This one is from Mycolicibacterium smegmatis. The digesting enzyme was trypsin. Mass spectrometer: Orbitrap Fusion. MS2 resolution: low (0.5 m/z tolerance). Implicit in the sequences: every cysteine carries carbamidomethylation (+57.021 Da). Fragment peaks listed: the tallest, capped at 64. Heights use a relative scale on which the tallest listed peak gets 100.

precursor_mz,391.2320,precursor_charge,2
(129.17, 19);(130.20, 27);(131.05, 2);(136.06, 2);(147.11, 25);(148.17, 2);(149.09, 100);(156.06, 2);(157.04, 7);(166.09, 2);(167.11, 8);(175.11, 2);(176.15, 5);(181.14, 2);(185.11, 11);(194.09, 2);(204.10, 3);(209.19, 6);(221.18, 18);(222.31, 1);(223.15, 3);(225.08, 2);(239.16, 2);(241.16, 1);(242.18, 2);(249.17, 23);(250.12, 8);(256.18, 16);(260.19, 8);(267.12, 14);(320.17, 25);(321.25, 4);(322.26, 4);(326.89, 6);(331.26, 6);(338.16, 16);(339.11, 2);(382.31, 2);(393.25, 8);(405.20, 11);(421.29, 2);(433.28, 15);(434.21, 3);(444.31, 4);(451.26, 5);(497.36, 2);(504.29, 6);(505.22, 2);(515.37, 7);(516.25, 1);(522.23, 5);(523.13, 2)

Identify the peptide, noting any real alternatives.
* EHALAIK | 99%

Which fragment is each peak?
mz,ion
130.20,y1-NH3+
147.11,y1+
320.17,b3-H2O+
249.17,b2-H2O+
129.17,y1-H2O+
338.16,b3+
433.28,b4-H2O+
267.12,b2+
260.19,y2+
515.37,y5+
331.26,y3+
504.29,b5-H2O+
451.26,b4+
522.23,b5+
444.31,y4+
434.21,b4-H2O+ 13C
497.36,y5-H2O+
523.13,b5+ 13C
505.22,b5-H2O+ 13C
516.25,y5+ 13C

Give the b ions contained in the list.
b2, b3, b4 and b5.

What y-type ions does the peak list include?
y1, y2, y3, y4 and y5.